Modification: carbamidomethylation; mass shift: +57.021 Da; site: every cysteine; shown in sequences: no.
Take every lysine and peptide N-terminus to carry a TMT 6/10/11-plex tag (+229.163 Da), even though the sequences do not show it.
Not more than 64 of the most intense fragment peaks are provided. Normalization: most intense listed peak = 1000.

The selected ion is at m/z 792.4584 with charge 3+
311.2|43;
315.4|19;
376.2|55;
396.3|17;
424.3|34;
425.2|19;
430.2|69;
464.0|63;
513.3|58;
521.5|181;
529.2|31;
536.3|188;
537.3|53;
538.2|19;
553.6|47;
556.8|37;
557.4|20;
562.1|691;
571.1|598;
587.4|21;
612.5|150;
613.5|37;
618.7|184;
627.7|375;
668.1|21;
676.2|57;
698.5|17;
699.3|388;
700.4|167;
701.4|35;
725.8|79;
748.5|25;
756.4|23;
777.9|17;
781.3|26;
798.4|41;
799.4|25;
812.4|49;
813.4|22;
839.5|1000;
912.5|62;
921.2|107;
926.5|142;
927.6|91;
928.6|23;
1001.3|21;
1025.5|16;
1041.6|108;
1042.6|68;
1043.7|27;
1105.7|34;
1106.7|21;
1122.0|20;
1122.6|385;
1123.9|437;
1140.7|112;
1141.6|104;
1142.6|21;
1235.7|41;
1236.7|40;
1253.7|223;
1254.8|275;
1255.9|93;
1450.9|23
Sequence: LGIVWQDVLPVNIYCK
Estimated probability: 99%
PTMs: only the fixed ones | Monoisotopic mass: 2374.3489 Da | Precursor mass error: +1.9 ppm | Matched intensity: 73% | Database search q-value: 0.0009 | Source protein: Centromere/kinetochore protein zw10 homolog (ZW10, O43264) | Residues: 636-651 | Neutral mass: 2374.353 Da
Peak annotations: 376.2 y1; 513.3 b3; 521.5 b7²⁺; 536.3 y2; 537.3 y2 isotope; 562.1 b8-H2O²⁺ or y7²⁺; 571.1 b8²⁺; 612.5 b4; 613.5 b4 isotope; 618.7 y8²⁺ or b9-H2O²⁺; 627.7 b9²⁺; 668.1 y9²⁺; 699.3 y3; 700.4 y3 isotope; 798.4 b5; 799.4 b5 isotope; 812.4 y4; 813.4 y4 isotope; 839.5 b13²⁺; 926.5 y5; 927.6 y5 isotope; 1025.5 y6; 1041.6 b7; 1042.6 b7 isotope; 1105.7 y7-NH3; 1106.7 y7-NH3 isotope; 1122.6 y7; 1140.7 b8; 1253.7 b9

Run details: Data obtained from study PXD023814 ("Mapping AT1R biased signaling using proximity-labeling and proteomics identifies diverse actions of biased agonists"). The sample derives from Homo sapiens. Experimental condition: material: cells (streptavidin-enriched proximity-labeled proteins); genotype: doxycycline-inducible AT1R-APEX overexpression; extract: biotin-streptavidin enrichment; method: TMT multiplexed labeling, Orbitrap. The proteins had been digested by trypsin. Fragmentation = CID. Low-resolution MS/MS; allow 0.5 m/z on fragment masses.